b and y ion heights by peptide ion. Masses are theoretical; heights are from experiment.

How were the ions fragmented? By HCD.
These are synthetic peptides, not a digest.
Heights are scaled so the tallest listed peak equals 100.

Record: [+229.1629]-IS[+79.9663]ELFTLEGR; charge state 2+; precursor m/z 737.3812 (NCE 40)
175.119 [33] "y1"
232.140 [100] "y2"
343.254 [42] "b1"
361.183 [8] "y3"
474.267 [10] "y4"
510.253 [3] "b2"
575.315 [13] "y5"
639.295 [6] "b3"
722.383 [16] "y6"
752.379 [9] "b4"
835.467 [20] "y7"
899.448 [5] "b5"
964.510 [16] "y8"

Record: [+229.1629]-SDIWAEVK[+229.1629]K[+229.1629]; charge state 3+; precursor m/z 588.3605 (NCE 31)
317.202 [15] "b1"
367.270 [17] "y2^2"
376.276 [36] "y1"
416.805 [87] "y3^2"
432.229 [86] "b2"
481.326 [23] "y4^2"
516.845 [26] "y5^2"
545.313 [27] "b3"
609.884 [45] "y6^2"
666.426 [100] "y7^2"
694.403 [25] "b8^2"
723.940 [21] "y8^2"
731.393 [16] "b4"
733.534 [12] "y2"
832.602 [5] "y3"
931.472 [30] "b6"
1030.541 [4] "b7"
1032.682 [6] "y5"
1218.761 [3] "y6"

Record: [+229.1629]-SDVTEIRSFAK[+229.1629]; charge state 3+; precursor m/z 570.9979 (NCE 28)
317.202 [2] "b1"
376.276 [6] "y1"
432.229 [12] "b2"
447.313 [7] "y2"
475.803 [100] "y6^2"
515.790 [8] "b7^2"
531.298 [3] "b3"
559.306 [2] "b8^2"
594.381 [4] "y3"
632.345 [4] "b4"
640.382 [16] "y9^2"
681.413 [8] "y4"
697.896 [2] "y10^2"
761.388 [29] "b5"

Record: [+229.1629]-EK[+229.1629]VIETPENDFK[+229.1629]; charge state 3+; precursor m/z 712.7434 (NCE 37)
358.739 [22] "b2^2"
376.276 [35] "y1"
408.273 [49] "b3^2"
464.815 [46] "b4^2"
489.758 [16] "y6^2"
523.344 [76] "y2"
529.337 [100] "b5^2"
540.282 [3] "y7^2"
579.860 [52] "b6^2"
628.387 [3] "b7^2"
638.371 [20] "y3"
692.908 [12] "b8^2"
716.471 [12] "b2"
749.930 [5] "b9^2"
752.414 [33] "y4"
807.443 [19] "b10^2"
815.539 [15] "b3"
880.977 [2] "b11^2"
881.457 [19] "y5"
889.509 [4] "y11^2"
928.623 [11] "b4"
978.509 [47] "y6"
1057.666 [20] "b5"
1079.557 [11] "y7"
1158.714 [10] "b6"
1208.600 [8] "y8"
1321.684 [4] "y9"
1384.809 [1] "b8"
1420.752 [2] "y10"
1613.879 [1] "b10"

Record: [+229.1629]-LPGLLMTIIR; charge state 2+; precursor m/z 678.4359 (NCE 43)
175.119 [65] "y1"
288.203 [11] "y2"
343.254 [100] "b1"
401.287 [8] "y3"
440.307 [2] "b2"
497.328 [11] "b3"
502.335 [9] "y4"
610.413 [38] "b4"
633.375 [9] "y5"
723.497 [33] "b5"
746.459 [9] "y6"
854.537 [11] "b6"
859.543 [3] "y7"
916.565 [11] "y8"
955.585 [10] "b7"
1013.618 [85] "y9"
1068.669 [1] "b8"
1181.753 [3] "b9"

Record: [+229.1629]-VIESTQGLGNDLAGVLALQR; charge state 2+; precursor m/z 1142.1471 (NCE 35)
175.119 [27] "y1"
303.178 [10] "y2"
329.239 [98] "b1"
416.262 [12] "y3"
442.323 [55] "b2"
487.299 [20] "y4"
571.365 [72] "b3"
600.383 [20] "y5"
658.397 [34] "b4"
699.451 [5] "y6"
756.473 [22] "y7"
759.445 [26] "b5"
827.510 [20] "y8"
887.504 [37] "b6"
940.594 [100] "y9"
944.525 [34] "b7"
1055.621 [13] "y10"
1057.609 [34] "b8"
1114.631 [10] "b9"
1169.664 [11] "y11"
1226.685 [50] "y12"
1228.673 [9] "b10"
1339.769 [16] "y13"
1343.700 [39] "b11"
1396.791 [54] "y14"
1456.785 [11] "b12"
1524.849 [17] "y15"
1527.822 [11] "b13"
1584.843 [9] "b14"
1625.897 [22] "y16"
1683.911 [10] "b15"
1712.929 [41] "y17"
1796.996 [6] "b16"
1841.972 [30] "y18"
1868.033 [3] "b17"
1955.056 [33] "y19"
1981.117 [2] "b18"

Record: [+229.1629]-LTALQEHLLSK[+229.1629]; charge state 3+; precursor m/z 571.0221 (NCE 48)
343.254 [31] "b1"
376.276 [19] "y1"
444.302 [54] "b2"
463.308 [34] "y2"
511.795 [1] "b7^2"
515.339 [100] "b3"
576.392 [28] "y3"
628.423 [49] "b4"
689.476 [10] "y4"
756.482 [29] "b5"
885.524 [13] "b6"

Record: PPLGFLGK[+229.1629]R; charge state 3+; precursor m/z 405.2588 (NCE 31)
175.119 [4] "y1"
351.745 [1] "y4^2"
425.279 [2] "y5^2"
453.790 [28] "y6^2"
510.332 [35] "y7^2"
558.858 [100] "y8^2"
906.572 [3] "y6"
1019.656 [1] "y7"

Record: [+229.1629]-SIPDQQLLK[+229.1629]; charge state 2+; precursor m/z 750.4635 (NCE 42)
317.202 [100] "b1"
376.276 [35] "y1"
430.286 [38] "b2"
489.360 [21] "y2"
602.444 [10] "y3"
642.366 [15] "b4"
730.502 [4] "y4"
770.425 [4] "b5"
858.561 [5] "y5"
898.483 [6] "b6"
973.588 [2] "y6"
1011.567 [3] "b7"
1070.641 [11] "y7"

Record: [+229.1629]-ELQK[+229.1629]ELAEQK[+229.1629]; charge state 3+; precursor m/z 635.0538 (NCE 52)
359.213 [100] "b1"
376.276 [23] "y1"
472.297 [44] "b2"
479.310 [5] "b4^2"
504.334 [15] "y2"
543.832 [12] "b5^2"
600.355 [38] "b3"
633.377 [6] "y3"
704.414 [9] "y4"
817.498 [4] "y5"
946.541 [2] "y6"
957.613 [3] "b4"
1086.656 [4] "b5"

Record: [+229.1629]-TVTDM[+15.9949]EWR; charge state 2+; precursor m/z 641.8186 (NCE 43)
175.119 [70] "y1"
331.218 [42] "b1"
361.198 [100] "y2"
430.286 [21] "b2"
490.241 [7] "y3"
531.334 [10] "b3"
637.276 [2] "y4"
646.361 [51] "b4"
793.396 [1] "b5"
922.439 [1] "b6"

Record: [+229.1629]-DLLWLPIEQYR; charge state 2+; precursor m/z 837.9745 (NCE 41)
175.119 [30] "y1"
338.182 [7] "y2"
345.197 [100] "b1"
458.281 [66] "b2"
466.241 [20] "y3"
571.365 [77] "b3"
595.283 [5] "y4"
708.367 [3] "y5"
757.445 [43] "b4"
805.420 [33] "y6"
870.529 [25] "b5"
918.504 [15] "y7"
1104.584 [14] "y8"
1217.668 [8] "y9"
1330.752 [14] "y10"

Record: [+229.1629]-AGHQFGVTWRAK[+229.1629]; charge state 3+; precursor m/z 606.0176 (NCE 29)
301.207 [39] "b1"
302.211 [17] "y3^2"
312.177 [28] "b4^2"
358.229 [17] "b2"
376.276 [100] "y1"
385.711 [22] "b5^2"
395.250 [17] "y4^2"
414.222 [78] "b6^2"
447.313 [67] "y2"
463.756 [44] "b7^2"
495.288 [33] "b3"
514.280 [22] "b8^2"
597.353 [50] "y8^2"
623.346 [17] "b4"
661.383 [33] "y9^2"
685.370 [28] "b10^2"
720.889 [22] "b11^2"
729.912 [50] "y10^2"
758.423 [50] "y11^2"
1193.699 [11] "y8"